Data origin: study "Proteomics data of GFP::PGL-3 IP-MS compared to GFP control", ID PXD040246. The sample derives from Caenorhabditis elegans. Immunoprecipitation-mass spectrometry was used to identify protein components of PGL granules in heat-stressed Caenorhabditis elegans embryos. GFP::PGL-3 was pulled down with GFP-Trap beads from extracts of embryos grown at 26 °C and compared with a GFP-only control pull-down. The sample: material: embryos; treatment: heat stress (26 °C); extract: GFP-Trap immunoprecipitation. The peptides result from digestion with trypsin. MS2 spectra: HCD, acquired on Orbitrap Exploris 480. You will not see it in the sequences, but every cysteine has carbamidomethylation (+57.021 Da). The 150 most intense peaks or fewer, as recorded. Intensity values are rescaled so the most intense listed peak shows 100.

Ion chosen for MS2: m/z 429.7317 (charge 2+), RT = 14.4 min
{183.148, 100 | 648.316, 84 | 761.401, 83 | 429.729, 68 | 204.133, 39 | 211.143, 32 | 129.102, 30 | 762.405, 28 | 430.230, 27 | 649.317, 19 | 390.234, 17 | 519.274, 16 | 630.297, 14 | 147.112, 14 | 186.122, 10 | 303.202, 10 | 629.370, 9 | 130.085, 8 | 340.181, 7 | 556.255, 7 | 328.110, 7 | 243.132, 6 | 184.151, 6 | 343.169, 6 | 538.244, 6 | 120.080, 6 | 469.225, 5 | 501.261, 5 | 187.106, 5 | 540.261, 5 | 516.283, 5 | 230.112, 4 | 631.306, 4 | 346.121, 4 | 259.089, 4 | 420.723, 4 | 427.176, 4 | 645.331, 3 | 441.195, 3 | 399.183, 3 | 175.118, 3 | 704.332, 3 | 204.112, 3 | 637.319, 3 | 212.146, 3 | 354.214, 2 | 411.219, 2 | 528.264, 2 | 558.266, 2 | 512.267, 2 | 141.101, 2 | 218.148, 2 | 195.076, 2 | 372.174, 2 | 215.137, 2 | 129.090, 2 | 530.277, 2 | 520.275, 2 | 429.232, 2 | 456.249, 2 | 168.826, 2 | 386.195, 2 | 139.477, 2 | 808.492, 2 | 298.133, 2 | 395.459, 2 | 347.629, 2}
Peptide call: PLEESVGK, 99%
Mods: none
Calculated monoisotopic mass: 857.4494 Da
Cleavages seen: 7 of 7
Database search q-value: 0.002
Protein match: Guanyl-specific ribonuclease pgl-1 (pgl-1, Q9TZQ3)
Residues: 227-234
Observed mass: 857.449 Da
Specificity: one end was not made by the enzyme
Order not shown by the fragments: none
Explained peaks: a2 at 183.148; y6 at 648.316; y7 at 761.401; precursor(2+) at 429.729; y2 at 204.133; b2 at 211.143; y1-18 at 129.102; y7 13C at 762.405; precursor(2+) 13C at 430.230; y6 13C at 649.317; y4 at 390.234; y5 at 519.274; y1 at 147.112; y2-18 at 186.122; y3 at 303.202; y1-17 at 130.085; b3 at 340.181; b5 at 556.255; int. EES-18 at 328.110; int. LE at 243.132; a2 13C at 184.151; b5-18 at 538.244; b4 at 469.225; y5-18 at 501.261; y2-17 at 187.106; int. EES at 346.121; int. EE at 259.089; precursor-18(2+) at 420.723; b6-18 at 637.319; b2 13C at 212.146; a5 at 528.264; int. LEE at 372.174; int. LE-28 at 215.137; y5 13C at 520.275